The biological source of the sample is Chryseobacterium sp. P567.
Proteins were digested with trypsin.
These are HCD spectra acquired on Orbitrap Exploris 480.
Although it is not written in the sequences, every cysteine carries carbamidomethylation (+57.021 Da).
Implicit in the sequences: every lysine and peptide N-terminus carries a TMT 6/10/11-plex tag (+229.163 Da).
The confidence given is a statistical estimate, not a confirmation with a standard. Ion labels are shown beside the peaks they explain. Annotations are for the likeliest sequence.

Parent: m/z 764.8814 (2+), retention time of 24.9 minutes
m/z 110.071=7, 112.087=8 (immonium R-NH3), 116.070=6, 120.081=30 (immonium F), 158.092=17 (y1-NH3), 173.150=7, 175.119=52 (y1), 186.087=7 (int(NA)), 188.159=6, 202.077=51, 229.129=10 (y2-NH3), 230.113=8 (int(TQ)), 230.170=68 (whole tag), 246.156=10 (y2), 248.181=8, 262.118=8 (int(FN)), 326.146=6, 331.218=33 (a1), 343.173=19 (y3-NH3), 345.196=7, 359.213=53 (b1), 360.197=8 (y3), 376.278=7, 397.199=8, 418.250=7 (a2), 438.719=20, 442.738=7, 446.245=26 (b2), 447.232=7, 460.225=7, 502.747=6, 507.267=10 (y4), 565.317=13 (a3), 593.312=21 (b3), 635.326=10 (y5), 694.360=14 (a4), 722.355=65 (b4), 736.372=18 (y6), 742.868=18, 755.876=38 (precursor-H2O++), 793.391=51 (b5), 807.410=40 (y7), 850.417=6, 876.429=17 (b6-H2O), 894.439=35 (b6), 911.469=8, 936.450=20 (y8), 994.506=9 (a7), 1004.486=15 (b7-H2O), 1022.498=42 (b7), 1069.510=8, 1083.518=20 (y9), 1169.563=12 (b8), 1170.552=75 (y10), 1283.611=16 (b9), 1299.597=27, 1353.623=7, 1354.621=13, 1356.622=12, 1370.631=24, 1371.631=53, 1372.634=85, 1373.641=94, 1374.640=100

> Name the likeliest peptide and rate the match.
1. ESFEATQFNAR - very strong